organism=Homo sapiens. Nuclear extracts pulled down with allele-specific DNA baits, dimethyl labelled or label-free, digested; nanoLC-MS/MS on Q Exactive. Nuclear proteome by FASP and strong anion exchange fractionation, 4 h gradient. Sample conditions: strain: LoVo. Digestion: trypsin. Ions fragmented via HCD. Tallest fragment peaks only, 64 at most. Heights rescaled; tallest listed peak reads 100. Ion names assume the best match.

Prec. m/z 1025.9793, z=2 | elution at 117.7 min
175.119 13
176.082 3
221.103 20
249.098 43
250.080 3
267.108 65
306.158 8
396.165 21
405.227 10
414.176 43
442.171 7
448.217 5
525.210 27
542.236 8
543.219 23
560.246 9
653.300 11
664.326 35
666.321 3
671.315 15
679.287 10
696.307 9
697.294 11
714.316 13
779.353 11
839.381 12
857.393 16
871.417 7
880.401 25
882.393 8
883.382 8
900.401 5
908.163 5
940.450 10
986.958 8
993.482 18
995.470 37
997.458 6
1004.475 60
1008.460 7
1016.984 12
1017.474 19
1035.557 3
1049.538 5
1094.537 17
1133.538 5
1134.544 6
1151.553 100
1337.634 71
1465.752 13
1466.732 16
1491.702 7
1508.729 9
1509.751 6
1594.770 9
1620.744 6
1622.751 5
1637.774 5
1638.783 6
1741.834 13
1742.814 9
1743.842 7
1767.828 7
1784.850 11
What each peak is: 175.119 -> y1 +R, 306.158 -> y2 +M, 405.227 -> y3 +V, 664.326 -> y5 +C(+57.02)V, 779.353 -> y6 +D, 880.401 -> y7 +T, 993.482 -> y8 +L, 1094.537 -> y9 +T, 1151.553 -> y10 +G, 1337.634 -> y11 +W, 1508.729 -> y12 +K(+43.01), 1637.774 -> y13 +E, 1784.850 -> y14 +F, 267.108 -> b2 +EH, 414.176 -> b3 +F, 543.219 -> b4 +E, 714.316 -> b5 +K(+43.01), 900.401 -> b6 +W, 1133.538 -> y10-H2O, 1491.702 -> y12-NH3, 1620.744 -> y13-NH3, 1767.828 -> y14-NH3, 249.098 -> b2-H2O, 396.165 -> b3-H2O, 525.210 -> b4-H2O, 696.307 -> b5-H2O, 697.294 -> b5-NH3, 882.393 -> b6-H2O, 448.217 -> internal FEK(+43.01), 1134.544 -> y10-H2O 13C, 1638.783 -> y13 13C
Best match: EHFEK(+43.01)WGTLTDC(+57.02)VVMR
P(correct): 0.99
Precursor mass error: +1.9 ppm
Bond coverage: 13 of 15
Protein match: Heterogeneous nuclear ribonucleoprotein A3 (HNRNPA3, P51991)
Location: 53-68
Protein's organism: Homo sapiens